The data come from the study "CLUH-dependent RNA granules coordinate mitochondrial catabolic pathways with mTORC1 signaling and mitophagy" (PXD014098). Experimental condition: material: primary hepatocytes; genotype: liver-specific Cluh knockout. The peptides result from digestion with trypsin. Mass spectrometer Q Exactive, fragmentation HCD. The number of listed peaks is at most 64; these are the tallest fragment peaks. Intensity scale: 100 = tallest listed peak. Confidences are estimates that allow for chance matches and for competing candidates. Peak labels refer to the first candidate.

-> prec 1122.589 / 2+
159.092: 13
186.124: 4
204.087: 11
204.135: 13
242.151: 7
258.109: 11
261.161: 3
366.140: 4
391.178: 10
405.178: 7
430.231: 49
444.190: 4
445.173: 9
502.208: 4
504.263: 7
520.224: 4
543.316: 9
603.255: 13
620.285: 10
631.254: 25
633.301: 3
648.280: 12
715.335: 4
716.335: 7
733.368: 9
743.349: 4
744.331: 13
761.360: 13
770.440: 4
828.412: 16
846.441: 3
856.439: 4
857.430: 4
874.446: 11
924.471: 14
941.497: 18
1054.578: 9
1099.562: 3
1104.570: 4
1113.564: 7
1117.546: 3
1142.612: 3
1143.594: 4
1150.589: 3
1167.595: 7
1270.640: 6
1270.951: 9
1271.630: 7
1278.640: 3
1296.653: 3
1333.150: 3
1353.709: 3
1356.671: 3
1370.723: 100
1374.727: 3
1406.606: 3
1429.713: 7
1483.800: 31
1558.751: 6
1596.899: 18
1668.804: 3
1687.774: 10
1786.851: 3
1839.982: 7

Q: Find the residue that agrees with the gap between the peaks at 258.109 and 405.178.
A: The residue mass of phenylalanine (F) is 147.068, which matches the gap of 147.069.

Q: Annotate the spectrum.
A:
mz,ion
204.135,y2
430.231,y4
543.316,y5
770.440,y7
1142.612,y10
1370.723,y12
1483.800,y13
1596.899,y14
1839.982,y16
258.109,b2
405.178,b3
648.280,b5
761.360,b6
874.446,b7
186.124,y2-H2O
1353.709,y12-NH3
444.190,b4-H2O
445.173,b4-NH3
631.254,b5-NH3
743.349,b6-H2O
744.331,b6-NH3
856.439,b7-H2O
857.430,b7-NH3
620.285,a5
733.368,a6
1113.564,p-H2O 2+
242.151,int(LQ)
391.178,int(FGW)
504.263,int(FGWI)
520.224,int(EFGW)
159.092,imm W

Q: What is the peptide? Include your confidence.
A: QEFGWIIPMMLQNLLPEGK
Assignment confidence: high, 90%